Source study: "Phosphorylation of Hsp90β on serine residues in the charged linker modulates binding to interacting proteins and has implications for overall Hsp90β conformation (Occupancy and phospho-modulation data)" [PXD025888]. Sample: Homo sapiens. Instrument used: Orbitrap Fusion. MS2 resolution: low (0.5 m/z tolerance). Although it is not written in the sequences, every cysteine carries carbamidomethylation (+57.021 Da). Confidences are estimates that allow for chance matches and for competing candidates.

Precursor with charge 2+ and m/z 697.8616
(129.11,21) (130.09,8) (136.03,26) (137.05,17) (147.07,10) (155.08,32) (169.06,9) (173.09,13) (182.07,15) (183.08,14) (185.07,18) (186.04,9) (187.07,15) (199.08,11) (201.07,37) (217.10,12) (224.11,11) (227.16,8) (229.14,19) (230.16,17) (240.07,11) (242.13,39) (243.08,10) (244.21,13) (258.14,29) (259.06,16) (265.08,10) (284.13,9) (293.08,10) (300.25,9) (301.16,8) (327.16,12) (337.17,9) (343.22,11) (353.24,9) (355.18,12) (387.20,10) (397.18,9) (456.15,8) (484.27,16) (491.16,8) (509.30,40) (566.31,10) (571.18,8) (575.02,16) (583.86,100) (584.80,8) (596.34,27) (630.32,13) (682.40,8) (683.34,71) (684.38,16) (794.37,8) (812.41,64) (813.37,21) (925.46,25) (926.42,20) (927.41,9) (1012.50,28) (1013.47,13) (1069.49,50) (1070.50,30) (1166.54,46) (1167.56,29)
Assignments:
y1: 185.07
a2: 201.07
y2-H2O: 224.11
b2: 229.14
y2: 242.13
y3-H2O: 337.17
y3: 355.18
y5: 509.30
y12++: 583.86
y6: 596.34
y7: 683.34
y7 isotope: 684.38
y8-H2O: 794.37
y8: 812.41
y8 isotope: 813.37
y9: 925.46
y10: 1012.50
y10 isotope: 1013.47
y11: 1069.49
y11 isotope: 1070.50
y12: 1166.54
y12 isotope: 1167.56
Possible identities:
  VEPGSLESSPGLGR[+10.0083] - almost certain, 99%
Monoisotopic mass: 1393.7077 Da
Mass error: +0.7 ppm
Bond coverage: 11 of 13
From protein: La-related protein 4B (LARP4B, Q92615)
Location: 480-493
Stretches of unproven order: V1-E2, P10-G11